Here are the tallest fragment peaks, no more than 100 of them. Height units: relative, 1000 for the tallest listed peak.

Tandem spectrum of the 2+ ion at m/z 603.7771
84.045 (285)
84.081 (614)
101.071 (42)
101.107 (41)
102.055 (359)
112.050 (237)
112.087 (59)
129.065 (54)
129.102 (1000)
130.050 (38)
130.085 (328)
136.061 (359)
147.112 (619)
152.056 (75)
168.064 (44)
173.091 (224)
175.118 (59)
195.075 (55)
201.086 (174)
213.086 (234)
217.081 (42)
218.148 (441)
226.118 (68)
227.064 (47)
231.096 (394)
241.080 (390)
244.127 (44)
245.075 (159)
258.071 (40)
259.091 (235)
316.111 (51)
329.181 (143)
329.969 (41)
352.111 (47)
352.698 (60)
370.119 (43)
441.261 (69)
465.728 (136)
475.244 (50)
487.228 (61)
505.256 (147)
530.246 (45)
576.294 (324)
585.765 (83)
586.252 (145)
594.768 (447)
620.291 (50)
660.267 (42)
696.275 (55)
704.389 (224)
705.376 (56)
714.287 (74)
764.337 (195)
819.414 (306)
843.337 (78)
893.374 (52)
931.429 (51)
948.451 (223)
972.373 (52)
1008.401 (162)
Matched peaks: y1 +K = 147.112; y2 +A = 218.148; y4 +EQ = 475.244; y5 +T = 576.294; y6 +K = 704.389; y6^2+ = 352.698; y7 +D = 819.414; y8 +E = 948.451; b2 +EE = 259.091; y1-18 = 129.102; y1-17 = 130.085; y3-17 = 329.181; y8-17 = 931.429; y8-18^2+ = 465.728; y9-18^2+ = 530.246; b2-18 = 241.080; b3-18 = 370.119; b6-18 = 714.287; b7-18 = 843.337; b8-17 = 972.373; a1 = 102.055; a2 = 231.096; parent-18^2+ = 594.768; int(ED-28) = 217.081; int(ED-18) = 227.064; int(DK) = 244.127; int(ED) = 245.075; imm. E-18 = 84.045; imm. K-17 = 84.081; imm. Q = 101.071; imm. K = 101.107
Candidate peptides: {"EEEDKTEQAK": "99%"}
Modifications: none | Chemical formula: C48H79N13O23 | Precursor mass error: -1.3 ppm | Bond coverage: 7 of 9 | From protein: Microtubule-associated protein 2 (Map2, P15146) | Location: 768-777 | Neutral mass: 1205.540 Da | Stretches of unproven order: E7-Q8
Probable co-eluting peptide: AEDEGSTEEGGK (2+, m/z 604.75): b2 = 201.086; b3 = 316.111; y8 = 764.337; y9 = 893.374; y10 = 1008.401

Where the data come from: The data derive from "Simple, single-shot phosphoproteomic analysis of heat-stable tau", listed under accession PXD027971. Organisms in this study: Macaca mulatta and Rattus norvegicus. Proteins were subjected to digestion with trypsin. The mass spectrometer used for acquisition was Q Exactive.